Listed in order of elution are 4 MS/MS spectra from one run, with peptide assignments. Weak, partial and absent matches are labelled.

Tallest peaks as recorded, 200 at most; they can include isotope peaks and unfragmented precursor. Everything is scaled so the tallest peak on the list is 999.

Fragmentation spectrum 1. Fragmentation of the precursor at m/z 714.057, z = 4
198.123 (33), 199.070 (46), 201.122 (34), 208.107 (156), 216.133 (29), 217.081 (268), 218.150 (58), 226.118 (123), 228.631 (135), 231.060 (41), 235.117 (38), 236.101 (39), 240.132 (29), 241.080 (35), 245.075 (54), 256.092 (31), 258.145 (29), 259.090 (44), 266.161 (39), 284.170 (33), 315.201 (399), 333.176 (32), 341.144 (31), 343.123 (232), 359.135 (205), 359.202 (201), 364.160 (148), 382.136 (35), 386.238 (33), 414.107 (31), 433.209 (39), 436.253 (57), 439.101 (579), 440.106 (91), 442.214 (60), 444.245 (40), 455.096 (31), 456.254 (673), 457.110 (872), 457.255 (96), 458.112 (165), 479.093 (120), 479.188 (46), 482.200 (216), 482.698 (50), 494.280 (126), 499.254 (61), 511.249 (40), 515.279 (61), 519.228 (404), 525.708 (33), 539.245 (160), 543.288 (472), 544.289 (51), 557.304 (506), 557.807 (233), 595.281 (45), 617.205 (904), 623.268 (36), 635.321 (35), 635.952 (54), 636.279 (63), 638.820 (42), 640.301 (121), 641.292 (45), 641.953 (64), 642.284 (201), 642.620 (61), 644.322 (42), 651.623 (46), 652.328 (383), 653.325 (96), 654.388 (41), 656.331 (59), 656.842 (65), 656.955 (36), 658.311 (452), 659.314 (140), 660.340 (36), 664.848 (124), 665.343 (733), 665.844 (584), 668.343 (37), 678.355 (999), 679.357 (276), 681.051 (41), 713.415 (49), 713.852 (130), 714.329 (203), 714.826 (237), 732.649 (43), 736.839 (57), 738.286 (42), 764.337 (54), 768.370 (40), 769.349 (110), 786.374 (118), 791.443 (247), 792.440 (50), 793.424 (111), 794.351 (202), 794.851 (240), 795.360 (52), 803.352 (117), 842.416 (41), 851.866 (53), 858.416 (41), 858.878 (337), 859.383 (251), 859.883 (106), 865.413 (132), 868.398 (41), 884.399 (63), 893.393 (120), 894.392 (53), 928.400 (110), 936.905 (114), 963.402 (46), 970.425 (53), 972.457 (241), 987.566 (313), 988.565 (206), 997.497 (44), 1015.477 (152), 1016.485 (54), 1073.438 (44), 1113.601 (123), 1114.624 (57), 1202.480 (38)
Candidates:
- LGSKEEVDEDRDVDESS(+79.97)PQDSPPSR 55%
- LGSKEEVDEDRDVDES(+79.97)SPQDSPPSR 45%
The fragments leave the site open.
Labelled peaks (top candidate):
  456.25 y4
  543.29 y5
  658.31 y6
  858.88 b15^2+
  859.38 b15^2+ isotope
  794.85 b14^2+ isotope
  794.35 b14^2+
  359.20 y3
  659.31 y6 isotope
  228.63 y4^2+
  865.41 y8-H2O
  640.30 y6-H2O
  893.39 b16-H2O^2+
  786.37 y7
  936.91 b17-H3PO4^2+
  769.35 y7-NH3
  859.88 b15^2+ 2nd isotope
  457.26 y4 isotope
  515.28 b5
  442.21 y8^2+
  736.84 b13^2+
  970.43 b9-NH3
  795.36 b14^2+ 2nd isotope
  544.29 y5 isotope
  641.29 y6-NH3
  644.32 b6
  858.42 b8
  433.21 y8-H2O^2+
  525.71 y9^2+
  386.24 b4
  341.14 int(PQD)
  240.13 b3-H2O
  258.15 b3

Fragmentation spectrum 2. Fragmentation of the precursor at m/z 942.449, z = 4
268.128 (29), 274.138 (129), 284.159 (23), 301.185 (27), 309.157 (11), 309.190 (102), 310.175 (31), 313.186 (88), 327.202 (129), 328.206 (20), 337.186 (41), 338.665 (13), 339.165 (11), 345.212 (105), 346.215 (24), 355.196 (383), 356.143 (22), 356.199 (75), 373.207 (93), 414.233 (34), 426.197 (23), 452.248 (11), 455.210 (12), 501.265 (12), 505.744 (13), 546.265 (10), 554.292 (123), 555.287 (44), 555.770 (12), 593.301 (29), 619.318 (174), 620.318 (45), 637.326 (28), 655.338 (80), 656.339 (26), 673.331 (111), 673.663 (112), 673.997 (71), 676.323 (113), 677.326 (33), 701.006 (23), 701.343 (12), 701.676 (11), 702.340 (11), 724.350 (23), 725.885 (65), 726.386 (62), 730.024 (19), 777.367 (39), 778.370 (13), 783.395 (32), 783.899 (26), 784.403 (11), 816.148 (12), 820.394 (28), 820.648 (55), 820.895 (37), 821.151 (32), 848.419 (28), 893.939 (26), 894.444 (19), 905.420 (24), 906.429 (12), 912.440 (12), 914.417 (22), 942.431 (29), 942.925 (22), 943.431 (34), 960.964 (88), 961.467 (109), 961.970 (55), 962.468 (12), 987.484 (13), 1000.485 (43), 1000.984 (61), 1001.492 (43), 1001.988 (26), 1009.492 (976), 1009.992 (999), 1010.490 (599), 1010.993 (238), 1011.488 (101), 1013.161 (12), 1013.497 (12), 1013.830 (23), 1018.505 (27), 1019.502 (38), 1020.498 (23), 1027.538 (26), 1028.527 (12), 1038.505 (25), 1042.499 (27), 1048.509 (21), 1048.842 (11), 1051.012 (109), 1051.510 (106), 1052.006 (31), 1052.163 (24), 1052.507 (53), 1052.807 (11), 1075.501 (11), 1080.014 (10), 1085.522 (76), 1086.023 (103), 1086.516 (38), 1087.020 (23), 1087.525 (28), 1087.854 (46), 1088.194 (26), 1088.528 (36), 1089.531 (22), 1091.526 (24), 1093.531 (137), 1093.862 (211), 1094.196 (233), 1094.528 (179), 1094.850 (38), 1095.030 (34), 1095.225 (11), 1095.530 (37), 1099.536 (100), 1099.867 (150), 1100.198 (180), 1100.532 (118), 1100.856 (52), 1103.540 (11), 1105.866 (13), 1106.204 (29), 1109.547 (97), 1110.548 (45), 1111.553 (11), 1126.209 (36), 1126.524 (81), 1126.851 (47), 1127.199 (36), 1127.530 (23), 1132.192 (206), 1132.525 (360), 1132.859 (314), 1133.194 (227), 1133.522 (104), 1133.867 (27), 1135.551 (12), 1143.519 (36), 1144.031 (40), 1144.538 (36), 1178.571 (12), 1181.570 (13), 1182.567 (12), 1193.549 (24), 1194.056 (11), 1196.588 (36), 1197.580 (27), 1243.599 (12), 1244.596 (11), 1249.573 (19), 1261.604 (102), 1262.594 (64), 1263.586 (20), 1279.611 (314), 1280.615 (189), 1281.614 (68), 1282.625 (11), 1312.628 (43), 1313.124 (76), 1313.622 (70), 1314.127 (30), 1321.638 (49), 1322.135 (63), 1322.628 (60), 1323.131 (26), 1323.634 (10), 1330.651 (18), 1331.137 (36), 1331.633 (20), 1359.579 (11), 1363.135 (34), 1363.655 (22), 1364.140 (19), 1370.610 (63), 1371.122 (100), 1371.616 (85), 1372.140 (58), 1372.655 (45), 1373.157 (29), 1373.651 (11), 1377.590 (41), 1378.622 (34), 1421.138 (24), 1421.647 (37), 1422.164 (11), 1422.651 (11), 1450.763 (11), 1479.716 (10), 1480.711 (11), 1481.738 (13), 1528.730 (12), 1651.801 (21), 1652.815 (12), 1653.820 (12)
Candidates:
- ATTVPGSPSKTPEEVST(+79.97)PPEEDRLYLQTPTSSER 95%
- ATTVPGSPSKTPEEVS(+79.97)TPPEEDRLYLQTPTSSER 5%
The fragments leave the site open.
PTMs: phosphorylation on T17; Monoisotopic mass: 3765.7622 Da; Order not shown by the fragments: A1-T3, P5-K10, P12-V15, S16-T17, R23-L24, P29-S31, S32-R34
Labelled peaks (top candidate):
  1009.99 y17^2+ isotope
  1009.49 y17^2+
  1010.49 y17^2+ 2nd isotope
  355.20 b4-H2O
  1132.53 y30^3+ isotope
  1132.86 y30^3+ 2nd isotope
  1010.99 y17^2+ 3rd isotope
  1133.19 y30^3+ 3rd isotope
  1132.19 y30^3+
  274.14 b3
  327.20 int(KTP)
  554.29 b12-NH3^2+
  676.32 y6
  673.66 y17^3+ isotope
  673.33 y17^3+
  961.47 y16^2+ isotope
  1051.01 y18-H3PO4^2+
  1051.51 y18-H3PO4^2+ isotope
  345.21 a4
  309.19 int(KTP-H2O)
  1371.12 y23^2+ isotope
  373.21 b4
  313.19 int(PSK)
  960.96 y16^2+
  1371.62 y23^2+ 2nd isotope
  356.20 b4-H2O isotope
  674.00 y17^3+ 2nd isotope
  725.89 y12^2+
  1322.14 y23-H3PO4^2+ isotope
  1370.61 y23^2+
  726.39 y12^2+ isotope
  1000.98 y17-NH3^2+
  1322.63 y23-H3PO4^2+ 2nd isotope
  961.97 y16^2+ 2nd isotope
  1052.51 y18-H3PO4^2+ 3rd isotope
  1321.64 y23-H3PO4^2+
  1001.49 y17-NH3^2+ isotope
  1000.49 y17-H2O^2+
  777.37 y7
  1421.65 y24^2+ isotope
  1126.21 b31^3+
  1143.52 y19^2+
  414.23 int(PSKT)
  677.33 y6 isotope
  783.40 y13^2+
  1052.01 y18-H3PO4^2+ 2nd isotope
  1018.51 y9
  1001.99 y17-NH3^2+ 2nd isotope
  1323.13 y23-H3PO4^2+ 3rd isotope
  1027.54 b11
  783.90 y13^2+ isotope
  346.22 a4 isotope
  905.42 y8
  1421.14 y24^2+
  426.20 int(PGSPS)
  356.14 int(PEE)
  1651.80 b17-H3PO4
  328.21 int(KTP) isotope
  1481.74 b15
  1181.57 y10
  338.67 y6^2+
  778.37 y7 isotope
  906.43 y8 isotope
  1652.82 b17-H3PO4 isotope
  962.47 y16^2+ 3rd isotope
  1182.57 y10 isotope
  455.21 int(PEEV)
  912.44 y15^2+
  1653.82 b17-H3PO4 2nd isotope
  452.25 b5-H2O
  784.40 y13^2+ 2nd isotope
  1450.76 y12
  339.17 int(PGSP)
  1479.72 y26-H3PO4^2+

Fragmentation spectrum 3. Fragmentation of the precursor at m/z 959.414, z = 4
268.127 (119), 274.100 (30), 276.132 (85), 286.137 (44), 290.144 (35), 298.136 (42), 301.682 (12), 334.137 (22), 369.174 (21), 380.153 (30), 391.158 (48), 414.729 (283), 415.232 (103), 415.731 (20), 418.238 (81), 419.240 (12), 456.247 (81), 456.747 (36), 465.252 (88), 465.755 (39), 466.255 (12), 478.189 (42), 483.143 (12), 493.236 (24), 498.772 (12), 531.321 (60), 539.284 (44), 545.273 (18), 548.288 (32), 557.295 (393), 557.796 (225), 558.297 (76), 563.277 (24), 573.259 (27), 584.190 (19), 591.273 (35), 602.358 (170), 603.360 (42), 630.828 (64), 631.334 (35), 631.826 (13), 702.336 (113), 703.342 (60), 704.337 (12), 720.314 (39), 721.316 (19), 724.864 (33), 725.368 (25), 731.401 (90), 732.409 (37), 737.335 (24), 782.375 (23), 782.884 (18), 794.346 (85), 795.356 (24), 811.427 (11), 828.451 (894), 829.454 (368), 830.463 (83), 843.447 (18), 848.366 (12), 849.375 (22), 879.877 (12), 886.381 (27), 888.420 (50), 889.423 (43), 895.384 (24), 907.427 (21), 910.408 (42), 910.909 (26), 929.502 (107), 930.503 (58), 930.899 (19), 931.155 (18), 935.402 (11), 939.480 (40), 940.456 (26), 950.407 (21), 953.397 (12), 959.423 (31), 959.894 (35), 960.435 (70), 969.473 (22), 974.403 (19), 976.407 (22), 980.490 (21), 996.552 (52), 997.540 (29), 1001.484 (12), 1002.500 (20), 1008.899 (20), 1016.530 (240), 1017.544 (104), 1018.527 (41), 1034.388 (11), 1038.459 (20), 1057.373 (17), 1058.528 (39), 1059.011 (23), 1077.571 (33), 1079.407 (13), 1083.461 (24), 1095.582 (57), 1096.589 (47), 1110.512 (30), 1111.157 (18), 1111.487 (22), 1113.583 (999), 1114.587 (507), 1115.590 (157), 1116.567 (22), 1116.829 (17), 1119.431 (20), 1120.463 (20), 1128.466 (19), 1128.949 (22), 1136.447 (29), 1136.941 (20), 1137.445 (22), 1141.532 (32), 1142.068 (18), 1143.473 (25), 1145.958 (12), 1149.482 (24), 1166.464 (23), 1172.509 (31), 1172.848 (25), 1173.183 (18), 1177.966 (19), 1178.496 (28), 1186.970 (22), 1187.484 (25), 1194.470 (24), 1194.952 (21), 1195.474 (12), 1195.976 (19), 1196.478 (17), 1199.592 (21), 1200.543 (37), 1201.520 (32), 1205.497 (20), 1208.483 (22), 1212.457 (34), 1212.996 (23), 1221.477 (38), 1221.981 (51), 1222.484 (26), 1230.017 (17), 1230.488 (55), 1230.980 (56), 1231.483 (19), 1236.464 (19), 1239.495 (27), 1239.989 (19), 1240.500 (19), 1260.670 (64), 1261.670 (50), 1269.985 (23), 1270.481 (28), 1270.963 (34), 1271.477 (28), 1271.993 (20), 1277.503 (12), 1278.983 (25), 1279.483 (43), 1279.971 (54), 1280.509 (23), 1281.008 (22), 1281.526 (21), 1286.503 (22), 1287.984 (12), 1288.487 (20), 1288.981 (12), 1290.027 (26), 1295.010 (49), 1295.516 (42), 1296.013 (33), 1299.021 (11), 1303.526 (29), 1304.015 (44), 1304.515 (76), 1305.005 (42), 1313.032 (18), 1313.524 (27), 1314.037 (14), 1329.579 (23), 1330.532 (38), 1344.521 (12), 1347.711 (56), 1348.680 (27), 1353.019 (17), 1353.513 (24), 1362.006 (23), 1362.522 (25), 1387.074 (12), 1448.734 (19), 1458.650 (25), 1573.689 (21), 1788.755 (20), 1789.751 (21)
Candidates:
- GFADSLEQTNHEKDSESS(+79.97)NDDTSFPSTPEAIKDR 45%
- GFADSLEQTNHEKDSES(+79.97)SNDDTSFPSTPEAIKDR 40%
- GFADSLEQTNHEKDS(+79.97)ESSNDDTSFPSTPEAIKDR 5%
The fragments leave the site open.
Labelled peaks (top candidate):
  1113.58 y10
  828.45 y7
  1114.59 y10 isotope
  557.30 y10^2+
  829.45 y7 isotope
  414.73 y7^2+
  1016.53 y9
  557.80 y10^2+ isotope
  602.36 y5
  1115.59 y10 2nd isotope
  268.13 int(PST-H2O)
  929.50 y8
  415.23 y7^2+ isotope
  731.40 y6
  465.25 y8^2+
  276.13 b3
  830.46 y7 2nd isotope
  456.25 y8-H2O^2+
  418.24 y3
  558.30 y10^2+ 2nd isotope
  630.83 y11^2+
  531.32 y4
  930.50 y8 isotope
  1095.58 y10-H2O
  391.16 b4
  1096.59 y10-H2O isotope
  286.14 int(PST)
  1279.48 b23-H2O^2+ isotope
  478.19 b5
  298.14 int(PEA)
  603.36 y5 isotope
  465.76 y8^2+ isotope
  720.31 b7
  732.41 y6 isotope
  456.75 y8-H2O^2+ isotope
  631.33 y11^2+ isotope
  591.27 b6
  290.14 y2
  724.86 y13^2+
  548.29 y10-H2O^2+
  274.10 int(ADS)
  573.26 b6-H2O
  1278.98 b23-H2O^2+
  725.37 y13^2+ isotope
  563.28 a6
  782.38 y14^2+
  334.14 int(FAD)
  1789.75 b16 isotope
  1573.69 y28-H3PO4^2+
  415.73 y7^2+ 2nd isotope
  1788.76 b16
  1288.49 b23^2+ isotope
  721.32 b7 isotope
  1448.73 y13
  301.68 y5^2+
  466.26 y8^2+ 2nd isotope
  419.24 y3 isotope
  848.37 b8
  1287.98 b23^2+
  1288.98 b23^2+ 2nd isotope
  811.43 y7-NH3

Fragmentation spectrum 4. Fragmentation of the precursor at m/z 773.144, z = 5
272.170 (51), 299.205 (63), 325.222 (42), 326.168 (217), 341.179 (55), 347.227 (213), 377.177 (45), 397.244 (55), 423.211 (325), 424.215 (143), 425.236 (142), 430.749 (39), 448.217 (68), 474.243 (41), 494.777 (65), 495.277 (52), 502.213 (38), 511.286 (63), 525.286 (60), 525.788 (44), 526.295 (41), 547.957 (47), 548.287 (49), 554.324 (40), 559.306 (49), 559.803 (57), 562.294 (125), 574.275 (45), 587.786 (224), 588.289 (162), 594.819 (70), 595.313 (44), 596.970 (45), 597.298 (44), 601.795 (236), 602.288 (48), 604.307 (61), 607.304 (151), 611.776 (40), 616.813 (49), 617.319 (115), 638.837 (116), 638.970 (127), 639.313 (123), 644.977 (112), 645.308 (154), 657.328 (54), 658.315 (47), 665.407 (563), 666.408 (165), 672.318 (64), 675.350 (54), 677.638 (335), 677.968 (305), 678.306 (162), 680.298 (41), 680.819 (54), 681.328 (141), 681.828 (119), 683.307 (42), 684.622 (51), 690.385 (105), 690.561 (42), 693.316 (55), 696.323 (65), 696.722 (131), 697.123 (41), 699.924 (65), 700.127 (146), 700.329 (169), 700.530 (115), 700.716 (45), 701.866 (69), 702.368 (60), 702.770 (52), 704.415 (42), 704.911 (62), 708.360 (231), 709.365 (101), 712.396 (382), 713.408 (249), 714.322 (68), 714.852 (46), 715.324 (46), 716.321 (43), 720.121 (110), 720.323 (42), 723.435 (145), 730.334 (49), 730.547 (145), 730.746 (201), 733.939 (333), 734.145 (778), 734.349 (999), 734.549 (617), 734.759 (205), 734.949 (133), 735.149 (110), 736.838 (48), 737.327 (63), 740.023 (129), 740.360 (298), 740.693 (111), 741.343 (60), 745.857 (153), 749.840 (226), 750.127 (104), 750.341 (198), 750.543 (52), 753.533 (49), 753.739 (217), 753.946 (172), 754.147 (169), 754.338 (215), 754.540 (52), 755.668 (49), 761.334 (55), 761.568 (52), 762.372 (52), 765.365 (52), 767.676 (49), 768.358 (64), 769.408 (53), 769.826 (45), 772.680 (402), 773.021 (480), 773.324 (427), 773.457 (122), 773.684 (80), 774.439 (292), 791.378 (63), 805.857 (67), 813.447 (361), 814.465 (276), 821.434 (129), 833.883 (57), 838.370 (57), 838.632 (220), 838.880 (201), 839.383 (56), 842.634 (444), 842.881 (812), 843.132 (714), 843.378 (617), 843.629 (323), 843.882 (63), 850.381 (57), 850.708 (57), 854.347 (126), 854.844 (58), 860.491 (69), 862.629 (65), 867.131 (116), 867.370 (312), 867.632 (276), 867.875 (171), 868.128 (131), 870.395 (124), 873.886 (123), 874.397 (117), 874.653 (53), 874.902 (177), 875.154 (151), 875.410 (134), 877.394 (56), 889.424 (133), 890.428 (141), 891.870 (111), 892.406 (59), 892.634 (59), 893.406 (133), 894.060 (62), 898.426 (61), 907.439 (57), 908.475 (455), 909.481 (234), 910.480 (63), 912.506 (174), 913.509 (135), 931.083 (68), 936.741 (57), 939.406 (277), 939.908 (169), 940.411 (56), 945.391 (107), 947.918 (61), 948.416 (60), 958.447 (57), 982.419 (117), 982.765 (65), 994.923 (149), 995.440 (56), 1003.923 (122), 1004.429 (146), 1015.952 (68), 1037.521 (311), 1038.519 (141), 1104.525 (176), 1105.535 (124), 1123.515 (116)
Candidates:
- VAKPDLVHQEAVDKEES(+79.97)YES(+79.97)SGEHESLTMESLK 20%
- VAKPDLVHQEAVDKEESYES(+79.97)S(+79.97)GEHESLTMESLK 20%
- VAKPDLVHQEAVDKEES(+79.97)YESS(+79.97)GEHESLTMESLK 15%
- VAKPDLVHQEAVDKEES(+79.97)Y(+79.97)ESSGEHESLTMESLK 10%
The fragments leave the site open.
Labelled peaks (top candidate):
  908.48 y8
  1037.52 y9
  909.48 y8 isotope
  708.36 y6
  587.79 y10^2+
  347.23 y3
  588.29 y10^2+ isotope
  607.30 y5
  723.44 b7
  1038.52 y9 isotope
  821.43 y7
  945.39 y16-NH3^2+
  709.37 y6 isotope
  594.82 b11^2+
  701.87 b13^2+
  860.49 b8
  494.78 b9^2+
  672.32 y12-NH3^2+
  299.21 b3
  910.48 y8 2nd isotope
  511.29 b5
  702.37 b13^2+ isotope
  559.80 b10^2+ isotope
  680.82 y12^2+
  495.28 b9^2+ isotope
  559.31 b10^2+
  753.53 precursor-H3PO4^5+
  596.97 b16^3+
  430.75 b8^2+

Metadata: The study's record names Macaca mulatta and Rattus norvegicus. The study develops an antibody-free, single-shot LC-MS/MS method to profile phosphorylation across the whole heat-stable tau protein, first in young versus aged rat frontal cortex and then in rhesus macaque prefrontal cortex. Macaques of different ages, young (<18 years) and aged (>18 years), including an aged animal with known low tau phosphorylation, were analysed. Each sample was run as total lysate and after TiO2 phosphopeptide enrichment, using either DTT or TCEP reduction. Conditions of this sample: material: dorsolateral prefrontal cortex; time: 19.5 years of age; age group: aged, low tau phosphorylation; extract: heat-stable fraction, TiO2 phosphopeptide enrichment. The proteins underwent trypsin digestion. Data acquired on Q Exactive.